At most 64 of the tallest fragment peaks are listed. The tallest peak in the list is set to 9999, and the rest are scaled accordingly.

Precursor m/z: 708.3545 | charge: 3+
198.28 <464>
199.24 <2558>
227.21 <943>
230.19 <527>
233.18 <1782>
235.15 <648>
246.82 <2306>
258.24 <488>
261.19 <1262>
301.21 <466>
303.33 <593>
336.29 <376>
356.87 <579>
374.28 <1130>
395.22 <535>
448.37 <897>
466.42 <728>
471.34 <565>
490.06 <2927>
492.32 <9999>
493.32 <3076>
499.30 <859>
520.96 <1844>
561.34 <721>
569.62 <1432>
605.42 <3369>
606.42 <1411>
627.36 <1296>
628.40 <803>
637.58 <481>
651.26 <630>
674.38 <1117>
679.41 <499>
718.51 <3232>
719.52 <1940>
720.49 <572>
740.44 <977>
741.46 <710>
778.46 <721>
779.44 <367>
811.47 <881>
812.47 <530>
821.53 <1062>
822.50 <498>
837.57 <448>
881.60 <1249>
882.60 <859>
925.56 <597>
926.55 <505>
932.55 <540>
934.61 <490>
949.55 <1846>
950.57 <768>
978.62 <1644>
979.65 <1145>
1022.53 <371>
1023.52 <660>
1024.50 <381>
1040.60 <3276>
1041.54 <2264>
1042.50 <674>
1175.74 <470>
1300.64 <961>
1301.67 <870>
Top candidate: FDVHQLANDPYLLPH[+57.0215]MR, probability 40%; alternatively FDVHQLANDPYLLPHM[+57.0215]R, probability 30%
Assigned peaks, taking the likeliest candidate:
- a2, 235.15
- a4, 471.34
- b4, 499.30
- b9^2, 520.96
- b10^2, 569.62
- b5, 627.36
- b6, 740.44
- b7, 811.47
- y14^2, 881.60
- b8, 925.56
- b9-H2O, 1022.53
- b9-NH3, 1023.52
- b9-NH3 isotope, 1024.50
- b9, 1040.60
- b9 isotope, 1041.54
- b11, 1300.64
- b11 isotope, 1301.67

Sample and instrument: Sampled organism(s): Homo sapiens. Sample conditions: strain: HEK293T; material: cells; treatment: tandem affinity purification with SFB-TLK1 bait; extract: streptavidin and S-protein affinity purified complexes. Peptides were generated by digestion with trypsin. Spectra were acquired on Orbitrap Fusion Lumos. Expect fragment mass errors of up to 0.5 m/z.